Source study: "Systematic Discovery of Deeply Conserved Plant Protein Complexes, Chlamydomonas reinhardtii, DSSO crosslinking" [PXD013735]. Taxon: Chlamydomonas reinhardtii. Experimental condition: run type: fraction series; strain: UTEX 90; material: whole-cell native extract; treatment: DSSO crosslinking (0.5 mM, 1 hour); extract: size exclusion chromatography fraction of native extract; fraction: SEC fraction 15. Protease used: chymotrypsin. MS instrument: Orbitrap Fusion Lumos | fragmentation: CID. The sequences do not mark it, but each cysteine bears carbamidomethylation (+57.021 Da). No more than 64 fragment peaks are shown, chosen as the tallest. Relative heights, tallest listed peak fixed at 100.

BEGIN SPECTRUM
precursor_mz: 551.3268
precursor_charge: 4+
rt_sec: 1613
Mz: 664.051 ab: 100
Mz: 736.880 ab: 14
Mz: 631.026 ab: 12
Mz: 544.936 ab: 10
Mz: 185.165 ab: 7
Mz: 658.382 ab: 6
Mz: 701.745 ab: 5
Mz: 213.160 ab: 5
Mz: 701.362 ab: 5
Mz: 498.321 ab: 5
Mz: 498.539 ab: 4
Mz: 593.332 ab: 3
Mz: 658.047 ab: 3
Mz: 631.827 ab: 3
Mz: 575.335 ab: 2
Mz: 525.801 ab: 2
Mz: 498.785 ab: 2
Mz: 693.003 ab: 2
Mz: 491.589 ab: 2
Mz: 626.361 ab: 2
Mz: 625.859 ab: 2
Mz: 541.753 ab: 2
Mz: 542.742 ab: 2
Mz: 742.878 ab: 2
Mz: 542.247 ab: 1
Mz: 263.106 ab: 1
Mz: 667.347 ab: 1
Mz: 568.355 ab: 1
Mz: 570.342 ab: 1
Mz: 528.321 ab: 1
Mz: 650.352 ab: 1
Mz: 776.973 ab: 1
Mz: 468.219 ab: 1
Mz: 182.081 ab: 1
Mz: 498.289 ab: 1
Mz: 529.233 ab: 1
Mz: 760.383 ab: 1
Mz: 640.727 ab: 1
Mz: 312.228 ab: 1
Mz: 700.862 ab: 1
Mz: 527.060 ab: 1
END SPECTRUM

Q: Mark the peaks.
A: 182.081 y1, 650.352 y6, 525.801 y10++, 575.335 y11++, 625.859 y12++, 593.332 y17+++, 631.026 y18+++, 664.051 y19+++, 498.289 y19++++, 701.745 y20+++, 213.160 b2, 312.228 b3, 776.973 b15++, 640.727 b19+++, 185.165 a2, 626.361 y12++ 13C

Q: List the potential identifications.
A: VIVINADKVTVSGKKPAAKTY
P(correct): 99%